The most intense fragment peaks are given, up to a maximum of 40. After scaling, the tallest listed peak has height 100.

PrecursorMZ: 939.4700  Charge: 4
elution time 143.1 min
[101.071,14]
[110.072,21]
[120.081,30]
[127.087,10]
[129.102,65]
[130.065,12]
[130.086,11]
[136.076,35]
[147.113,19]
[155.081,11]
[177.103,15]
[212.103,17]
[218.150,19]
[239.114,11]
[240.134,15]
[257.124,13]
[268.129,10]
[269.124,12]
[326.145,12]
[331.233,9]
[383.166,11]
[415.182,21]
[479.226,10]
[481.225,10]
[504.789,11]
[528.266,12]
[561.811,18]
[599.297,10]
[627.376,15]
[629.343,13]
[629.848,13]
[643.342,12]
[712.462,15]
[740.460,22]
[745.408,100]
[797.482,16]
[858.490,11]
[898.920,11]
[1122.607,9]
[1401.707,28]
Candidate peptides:
* KRGWVLGPNNYYSFASQ(+0.98)QQKPEDTTIPSTELAK, outside chance, 25%
* KRGWVLGPNNYYSFASQQ(+0.98)QKPEDTTIPSTELAK, outside chance, 25%
* KRGWVLGPNNYYSFASQQQ(+0.98)KPEDTTIPSTELAK, outside chance, 25%
* KRGWVLGPNNYYSFASQQQKPEDTTIPSTELAK at M+1, outside chance, 15%
From protein: 26S proteasome non-ATPase regulatory subunit 8 (PSMD8, P48556); Residues: 305-337; Observed mass: 3753.851 Da
Peak labels (best match): 101.071 is imm Q | 120.081 is imm F | 127.087 is GP-CO internal | 129.102 is y(1)-H2O | 130.086 is y(1)-NH3 | 136.076 is imm Y | 147.113 is y(1) | 155.081 is GP internal | 212.103 is PN internal | 218.150 is y(2) | 257.124 is QQ internal | 269.124 is GPN internal | 326.145 is PNN internal | 331.233 is y(3) | 383.166 is GPNN internal | 415.182 is PSTE internal | 504.789 is b(9)^2+ | 528.266 is PSTEL internal | 561.811 is b(10)^2+ | 627.376 is b(5) | 643.342 is b(11)^2+ | 712.462 is a(6) | 740.460 is b(6) | 745.408 is y(7) | 797.482 is b(7) | 858.490 is y(8) | 1122.607 is b(10) | 1401.707 is y(13)

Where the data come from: Organism of origin: Homo sapiens. Experimental condition: material: peripheral blood mononuclear cells; treatment: inflammatory stimulation; extract: cytoplasmic protein fraction; method: Q Exactive, shotgun LC-MS/MS. Digest: trypsin. Acquired with HCD fragmentation.